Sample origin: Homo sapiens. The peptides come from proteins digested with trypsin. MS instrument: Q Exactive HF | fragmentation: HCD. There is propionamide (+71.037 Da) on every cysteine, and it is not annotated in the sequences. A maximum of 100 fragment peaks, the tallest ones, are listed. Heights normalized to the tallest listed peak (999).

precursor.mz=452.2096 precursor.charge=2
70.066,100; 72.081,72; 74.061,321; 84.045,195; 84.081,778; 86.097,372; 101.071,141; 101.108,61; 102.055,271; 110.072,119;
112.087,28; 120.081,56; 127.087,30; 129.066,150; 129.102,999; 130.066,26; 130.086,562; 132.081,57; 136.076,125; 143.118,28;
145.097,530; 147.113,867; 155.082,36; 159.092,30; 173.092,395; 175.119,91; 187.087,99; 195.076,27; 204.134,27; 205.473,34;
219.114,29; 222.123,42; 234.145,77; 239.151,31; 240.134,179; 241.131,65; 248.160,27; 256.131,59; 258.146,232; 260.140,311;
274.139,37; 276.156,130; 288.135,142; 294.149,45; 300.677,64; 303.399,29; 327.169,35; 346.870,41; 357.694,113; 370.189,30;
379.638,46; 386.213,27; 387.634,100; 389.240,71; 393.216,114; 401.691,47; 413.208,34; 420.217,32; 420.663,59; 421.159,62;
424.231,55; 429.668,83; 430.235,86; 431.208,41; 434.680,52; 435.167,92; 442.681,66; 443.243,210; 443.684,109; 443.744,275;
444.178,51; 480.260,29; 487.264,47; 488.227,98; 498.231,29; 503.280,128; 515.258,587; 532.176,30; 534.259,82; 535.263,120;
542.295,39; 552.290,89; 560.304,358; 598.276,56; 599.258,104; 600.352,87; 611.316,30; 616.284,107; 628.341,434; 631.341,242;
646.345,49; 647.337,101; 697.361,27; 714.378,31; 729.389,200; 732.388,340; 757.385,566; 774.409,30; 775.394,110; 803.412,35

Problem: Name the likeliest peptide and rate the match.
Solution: TWQGHM[Oxidation]K
Estimated confidence: 0.99

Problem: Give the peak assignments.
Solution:
129.102  y1-H2O
147.113  y1
84.081  imm. K-NH3
130.086  y1-NH3
74.061  a1
260.140  a2
84.045  imm. Q-NH3
288.135  b2
101.071  imm. Q
110.072  imm. H
616.284  y5
599.258  y5-NH3
488.227  y4
552.290  y5-CH4SO
101.108  imm. K
424.231  y4-CH4SO
401.691  y6++
294.149  y2
431.208  y3
159.092  imm. W

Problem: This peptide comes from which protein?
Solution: YLP motif-containing protein 1 (YLPM1, P49750), residues 484 to 490.